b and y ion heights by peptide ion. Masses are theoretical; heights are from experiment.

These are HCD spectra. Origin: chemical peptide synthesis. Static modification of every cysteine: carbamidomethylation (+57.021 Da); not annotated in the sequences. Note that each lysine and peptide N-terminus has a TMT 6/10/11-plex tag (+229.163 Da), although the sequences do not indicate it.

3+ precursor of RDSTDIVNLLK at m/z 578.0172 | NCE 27
402.71;100 b5^2+
565.80;100 b8^2+
622.35;100 b9^2+
489.36;80 y2
508.78;80 b7^2+
376.28;60 y1
716.49;40 y4
459.25;20 b6^2+
602.44;20 y3
678.89;20 b10^2+

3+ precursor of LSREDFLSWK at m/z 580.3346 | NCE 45
376.28;100 y1
415.73;93 b5^2+
649.39;46 y3
562.36;28 y2
343.25;25 b1
830.46;25 b5
293.70;17 b3^2+
430.29;11 b2
762.47;10 y4
909.54;10 y5
489.27;8 b6^2+
1177.64;5 b8
589.32;4 b8^2+
977.53;4 b6
1090.61;4 b7

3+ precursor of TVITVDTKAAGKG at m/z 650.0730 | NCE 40
331.22;100 b1
545.85;89 y7^2+
430.29;80 b2
858.51;37 b6
543.37;31 b3
644.42;29 b4
561.36;26 y4
632.39;26 y5
490.32;23 y3
703.42;14 y10^2+
603.37;11 y8^2+
658.91;11 b8^2+
759.97;11 y11^2+
694.43;9 b9^2+
743.49;9 b5
809.50;9 y12^2+
433.30;6 y2
495.33;6 y6^2+
652.90;6 y9^2+
729.95;6 b10^2+
1205.73;6 y8
1304.79;6 y9
1405.84;6 y10
959.56;3 b7

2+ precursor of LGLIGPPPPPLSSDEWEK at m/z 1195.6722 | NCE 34
683.47;100 b5
513.36;86 b3
626.44;83 b4
400.28;27 b2
780.52;25 b6
854.44;24 y13^2+
805.92;23 y12^2+
376.28;22 y1
757.39;21 y11^2+
820.44;21 y4
1513.77;19 y11
1416.72;16 y10
1610.83;16 y12
343.25;15 b1
691.40;13 y3
708.86;11 y10^2+
1764.90;11 y14
505.32;9 y2
1707.88;9 y13
1319.67;8 y9
1109.53;6 y7
1022.50;5 y6
882.95;4 y14^2+
935.47;4 y5
877.57;3 b7
1570.90;3 b14
660.34;2 y9^2+
1281.81;2 b11
1024.55;1 y17^2+
1222.62;1 y8
1368.85;1 b12
1877.98;1 y15

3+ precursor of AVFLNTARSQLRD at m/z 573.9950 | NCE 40
547.34;100 b3
400.28;64 b2
660.43;38 b4
301.21;29 b1
618.32;27 y5
659.38;26 b10^2+
774.47;19 b5
710.39;10 y12^2+
531.29;8 y4
715.92;8 b11^2+
660.85;7 y11^2+
403.23;6 y3
134.04;5 y1
290.15;5 y2
423.23;5 y7^2+
595.35;5 b9^2+
473.76;4 y8^2+
875.52;4 b6
946.56;4 b7
530.78;2 y9^2+
587.32;2 y10^2+
387.71;1 y6^2+